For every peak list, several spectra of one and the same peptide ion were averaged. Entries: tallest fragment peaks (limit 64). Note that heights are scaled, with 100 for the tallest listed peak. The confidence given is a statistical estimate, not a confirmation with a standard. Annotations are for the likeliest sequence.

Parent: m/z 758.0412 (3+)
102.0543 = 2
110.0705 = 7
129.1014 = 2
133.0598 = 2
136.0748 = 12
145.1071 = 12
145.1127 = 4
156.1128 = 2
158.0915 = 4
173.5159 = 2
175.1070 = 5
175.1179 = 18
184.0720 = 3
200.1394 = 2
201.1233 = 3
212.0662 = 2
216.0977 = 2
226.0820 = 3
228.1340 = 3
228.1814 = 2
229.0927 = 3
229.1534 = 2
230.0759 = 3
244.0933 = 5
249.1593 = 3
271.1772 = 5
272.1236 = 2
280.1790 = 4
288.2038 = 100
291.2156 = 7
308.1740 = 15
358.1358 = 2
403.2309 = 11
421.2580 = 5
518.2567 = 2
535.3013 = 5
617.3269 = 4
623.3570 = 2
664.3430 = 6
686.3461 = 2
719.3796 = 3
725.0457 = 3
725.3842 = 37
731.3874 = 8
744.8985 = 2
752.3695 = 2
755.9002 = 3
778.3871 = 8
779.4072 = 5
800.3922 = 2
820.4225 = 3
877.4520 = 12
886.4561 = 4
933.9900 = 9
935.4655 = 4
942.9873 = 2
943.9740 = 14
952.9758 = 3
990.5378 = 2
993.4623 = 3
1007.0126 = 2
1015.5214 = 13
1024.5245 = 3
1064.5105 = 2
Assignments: 175.1179 -> y1 +R, 288.2038 -> y2 +L, 403.2309 -> y3 +D, 518.2567 -> y4 +D, 617.3269 -> y5 +V, 308.1740 -> b1 +[iTRAQ4plex]-Y, 421.2580 -> b2 +I, 535.3013 -> b3 +N, 664.3430 -> b4 +E, 778.3871 -> b5 +N, 877.4520 -> b6 +V, 990.5378 -> b7 +I, 623.3570 -> b9^2+ +VR, 744.8985 -> b11^2+ +EN, 158.0915 -> y1-17, 271.1772 -> y2-17, 686.3461 -> y6-98, 800.3922 -> y7-98, 755.9002 -> y13-98^2+, 820.4225 -> y14-98^2+, 933.9900 -> y16-98^2+, 779.4072 -> b12-98^2+, 886.4561 -> b14-98^2+, 943.9740 -> b15-98^2+, 280.1790 -> a1, 725.3842 -> precursor-98^3+, 752.3695 -> precursor-17^3+, 200.1394 -> internal IN-28, 216.0977 -> internal NE-28, 226.0820 -> internal NE-18, 228.1340 -> internal IN, 244.0933 -> internal NE, 358.1358 -> internal NEN, 102.0543 -> Imm-E, 136.0748 -> Imm-Y, 145.1071 -> cleaved tag
Proposed sequence: [iTRAQ4plex]-YINENVIVRENS[Phospho]VDDLR 0.99
Modified residues: an iTRAQ 4-plex tag on the N-terminus and phosphorylation on S12
Share of listed intensity explained: 77%
Backbone bonds with an ion: 14 of 16

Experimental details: Origin (species): Plasmodium falciparum. The technique used to fragment the peptides was HCD.